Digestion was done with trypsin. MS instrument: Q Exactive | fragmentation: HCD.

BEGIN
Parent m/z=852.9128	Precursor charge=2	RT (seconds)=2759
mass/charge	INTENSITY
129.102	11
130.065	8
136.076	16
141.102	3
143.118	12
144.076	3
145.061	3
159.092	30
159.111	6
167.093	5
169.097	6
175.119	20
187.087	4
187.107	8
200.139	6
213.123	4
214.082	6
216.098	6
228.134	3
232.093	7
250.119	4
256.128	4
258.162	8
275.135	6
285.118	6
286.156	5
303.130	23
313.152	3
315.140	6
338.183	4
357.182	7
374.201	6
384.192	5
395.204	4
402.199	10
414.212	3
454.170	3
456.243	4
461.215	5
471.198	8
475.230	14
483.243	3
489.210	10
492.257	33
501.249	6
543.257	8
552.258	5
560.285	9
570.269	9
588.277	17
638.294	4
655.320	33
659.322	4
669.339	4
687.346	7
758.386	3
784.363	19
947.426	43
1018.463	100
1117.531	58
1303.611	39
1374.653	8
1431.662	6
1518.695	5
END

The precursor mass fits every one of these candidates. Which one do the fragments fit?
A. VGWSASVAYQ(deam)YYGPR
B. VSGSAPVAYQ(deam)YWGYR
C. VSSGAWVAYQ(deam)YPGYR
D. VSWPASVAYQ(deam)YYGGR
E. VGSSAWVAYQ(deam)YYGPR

Answer: C

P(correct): 0.99
Interpreted peaks: 175.119 y1, 338.183 y2, 395.204 y3, 492.257 y4, 655.320 y5, 784.363 y6, 947.426 y7, 1018.463 y8, 1117.531 y9, 1303.611 y10, 1374.653 y11, 1431.662 y12, 1518.695 y13, 187.107 b2, 402.199 b5, 588.277 b6, 687.346 b7, 758.386 b8, 475.230 y4-NH3, 638.294 y5-NH3, 169.097 b2-H2O, 256.128 b3-H2O, 313.152 b4-H2O, 384.192 b5-H2O, 570.269 b6-H2O, 669.339 b7-H2O, 159.111 a2, 374.201 a5, 560.285 a6, 145.061 int(SG), 214.082 int(SSG-H2O), 216.098 int(SGA), 232.093 int(SSG), 258.162 int(WV-CO), 286.156 int(WV), 303.130 int(SSGA), 414.212 int(GAWV), 136.076 imm(Y), 159.092 imm(W)